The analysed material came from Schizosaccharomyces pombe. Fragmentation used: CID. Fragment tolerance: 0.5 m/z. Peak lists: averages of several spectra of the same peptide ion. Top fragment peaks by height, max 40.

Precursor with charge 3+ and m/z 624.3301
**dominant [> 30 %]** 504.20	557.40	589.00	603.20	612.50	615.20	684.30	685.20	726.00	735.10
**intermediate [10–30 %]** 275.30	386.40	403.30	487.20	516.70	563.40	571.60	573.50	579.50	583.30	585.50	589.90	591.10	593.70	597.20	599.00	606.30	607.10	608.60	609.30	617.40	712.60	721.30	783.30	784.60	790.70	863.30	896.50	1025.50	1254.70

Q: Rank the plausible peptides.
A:
* VPSDAIEALETQLTQQK: 99%

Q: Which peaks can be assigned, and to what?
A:
275.30,y2
403.30,y3
504.20,y4
617.40,y5
583.30,b6
783.30,b8
896.50,b9
1025.50,b10
1254.70,b12
684.30,b13++
735.10,b14++
863.30,b16++
487.20,y4-NH3
726.00,b14-H2O++

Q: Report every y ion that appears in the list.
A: y2, y3, y4 and y5.

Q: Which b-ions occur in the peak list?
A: b6, b8, b9, b10, b12, b13, b14 and b16.

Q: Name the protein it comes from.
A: Protein saf4 (saf4, O60141), residues 119 to 135.

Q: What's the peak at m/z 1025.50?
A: At m/z 1025.50: b10, corresponding to the first 10 residues (VPSDAIEALE), charge 1+.